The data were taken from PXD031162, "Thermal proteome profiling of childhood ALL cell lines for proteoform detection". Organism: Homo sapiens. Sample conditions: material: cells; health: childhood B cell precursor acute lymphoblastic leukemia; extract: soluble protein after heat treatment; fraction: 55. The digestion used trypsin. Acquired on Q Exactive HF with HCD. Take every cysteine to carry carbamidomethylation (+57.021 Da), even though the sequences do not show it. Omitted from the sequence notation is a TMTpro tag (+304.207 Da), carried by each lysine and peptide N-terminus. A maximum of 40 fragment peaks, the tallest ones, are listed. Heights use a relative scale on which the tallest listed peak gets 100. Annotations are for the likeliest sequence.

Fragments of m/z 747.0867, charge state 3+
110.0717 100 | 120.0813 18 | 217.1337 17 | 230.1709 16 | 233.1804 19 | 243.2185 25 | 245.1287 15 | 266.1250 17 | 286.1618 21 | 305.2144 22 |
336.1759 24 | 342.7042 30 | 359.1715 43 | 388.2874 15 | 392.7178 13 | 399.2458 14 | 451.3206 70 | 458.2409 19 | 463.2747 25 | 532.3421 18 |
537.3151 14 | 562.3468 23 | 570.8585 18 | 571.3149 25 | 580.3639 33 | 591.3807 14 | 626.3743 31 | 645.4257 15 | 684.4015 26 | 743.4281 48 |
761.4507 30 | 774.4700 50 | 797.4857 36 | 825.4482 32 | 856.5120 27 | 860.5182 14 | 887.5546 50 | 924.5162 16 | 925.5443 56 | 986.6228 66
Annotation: [(110.0717, "immonium H"), (305.2144, "intact tag"), (451.3206, "y1"), (532.3421, "b2"), (562.3468, "b7(2+)"), (591.3807, "y3-CH4SO"), (626.3743, "b8(2+)"), (645.4257, "b3"), (774.4700, "b4"), (825.4482, "y5-CH4SO"), (887.5546, "b5"), (924.5162, "y6-CH4SO"), (986.6228, "b6")]
Matches:
1. NIIELVHQVSM[Oxidation]GM[Oxidation]K [99%]
Calculated mass: 2238.2361 Da | Mass error: +1.0 ppm | Cleavages seen: 8 of 13 | Protein match: Tyrosine-protein kinase SYK (SYK, P43405) | Protein positions: 470-483